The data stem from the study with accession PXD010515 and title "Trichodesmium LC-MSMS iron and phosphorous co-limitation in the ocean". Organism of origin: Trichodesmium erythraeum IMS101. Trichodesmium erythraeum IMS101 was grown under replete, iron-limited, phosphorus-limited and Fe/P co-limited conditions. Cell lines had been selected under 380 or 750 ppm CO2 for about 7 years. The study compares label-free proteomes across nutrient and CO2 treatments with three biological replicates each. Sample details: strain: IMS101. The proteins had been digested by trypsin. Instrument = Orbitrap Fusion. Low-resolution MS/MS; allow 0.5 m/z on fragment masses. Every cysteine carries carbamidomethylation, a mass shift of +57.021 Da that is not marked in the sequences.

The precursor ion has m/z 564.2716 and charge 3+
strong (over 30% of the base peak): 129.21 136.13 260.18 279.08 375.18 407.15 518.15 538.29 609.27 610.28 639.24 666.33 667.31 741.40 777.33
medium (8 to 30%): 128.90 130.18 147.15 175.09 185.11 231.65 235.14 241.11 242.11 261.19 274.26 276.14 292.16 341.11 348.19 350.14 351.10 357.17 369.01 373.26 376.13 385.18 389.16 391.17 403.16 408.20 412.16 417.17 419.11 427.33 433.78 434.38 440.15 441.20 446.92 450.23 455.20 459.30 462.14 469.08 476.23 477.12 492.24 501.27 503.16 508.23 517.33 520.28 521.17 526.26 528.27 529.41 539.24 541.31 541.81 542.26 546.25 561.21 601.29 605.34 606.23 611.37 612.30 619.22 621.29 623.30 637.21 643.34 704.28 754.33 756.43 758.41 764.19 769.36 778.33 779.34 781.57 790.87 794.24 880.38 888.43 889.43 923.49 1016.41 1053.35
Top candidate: YKSM(ox)LEEQGAYDIK (prob. 99%)
Modified residues: oxidation on M4
Elemental formula: C74H115N17O26S
Calculated monoisotopic mass: 1689.7920 Da
Explained intensity: 30%
Bond coverage: 10 of 13
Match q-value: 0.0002
From protein: Small ribosomal subunit protein bS6 (rpsF, Q10XV0)
Protein positions: 28-41
Stretches of unproven order: Y1-K2, S3-M4, E7-Q8
Peak identities: Imm-Y 136.13 | y1 147.15 | y2 260.18 | b2 292.16 | y3-H2O 357.17 | y3 375.18 | y3+i 376.13 | y8(2+) 462.14 | b4-H2O 508.23 | y4-H2O 520.28 | b4 526.26 | y4 538.29 | b9(2+) 541.81 | y5 609.27 | b5-H2O 621.29 | b5 639.24 | y6 666.33 | y6+i 667.31 | y8 923.49